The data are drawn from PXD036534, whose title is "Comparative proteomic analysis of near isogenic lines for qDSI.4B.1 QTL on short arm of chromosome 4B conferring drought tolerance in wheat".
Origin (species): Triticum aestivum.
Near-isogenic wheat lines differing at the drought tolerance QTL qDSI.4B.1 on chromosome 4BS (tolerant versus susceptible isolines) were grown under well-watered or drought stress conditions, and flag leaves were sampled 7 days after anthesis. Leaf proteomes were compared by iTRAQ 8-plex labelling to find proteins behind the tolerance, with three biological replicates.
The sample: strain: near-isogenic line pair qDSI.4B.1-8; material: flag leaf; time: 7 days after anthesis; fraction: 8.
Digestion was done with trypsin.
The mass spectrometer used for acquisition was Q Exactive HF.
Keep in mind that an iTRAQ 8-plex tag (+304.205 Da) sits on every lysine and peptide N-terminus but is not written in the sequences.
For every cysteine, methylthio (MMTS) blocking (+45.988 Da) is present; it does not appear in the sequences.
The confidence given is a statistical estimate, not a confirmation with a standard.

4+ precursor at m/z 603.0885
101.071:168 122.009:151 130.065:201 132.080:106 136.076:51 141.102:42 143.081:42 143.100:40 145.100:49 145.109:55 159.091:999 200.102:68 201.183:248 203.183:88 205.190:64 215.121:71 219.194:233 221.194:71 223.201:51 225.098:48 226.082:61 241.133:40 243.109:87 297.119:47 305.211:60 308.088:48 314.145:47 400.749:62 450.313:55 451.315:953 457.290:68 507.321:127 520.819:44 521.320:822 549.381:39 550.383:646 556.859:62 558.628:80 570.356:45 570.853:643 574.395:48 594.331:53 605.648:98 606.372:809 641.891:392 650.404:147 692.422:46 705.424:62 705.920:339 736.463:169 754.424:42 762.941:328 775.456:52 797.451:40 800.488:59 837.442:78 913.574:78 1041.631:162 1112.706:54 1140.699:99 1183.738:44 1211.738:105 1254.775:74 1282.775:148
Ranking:
  LRPEIQVAAQNCWVK (prob. 99%)
Mods: only the fixed ones | Mass error: -1.4 ppm | Share of listed intensity explained: 74% | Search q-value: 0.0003
Fragment ions:
159.091: imm W
451.315: y1
521.320: b6^2+
606.372: b8^2+
550.383: y2
570.853: b7^2+
641.891: b9^2+
705.920: b10^2+
762.941: b11^2+
736.463: y3
101.071: imm Q
1041.631: b6
1282.775: b9
1211.738: b8
1140.699: b7
243.109: int. QN
837.442: b12^2+
913.574: b5
1254.775: a9
457.290: b5^2+
200.102: int. AQ
400.749: b4^2+
305.211: tag ion
800.488: b4
1112.706: a7
574.395: b2
314.145: int. AQN
1183.738: a8
143.081: int. AA
754.424: b11-NH3^2+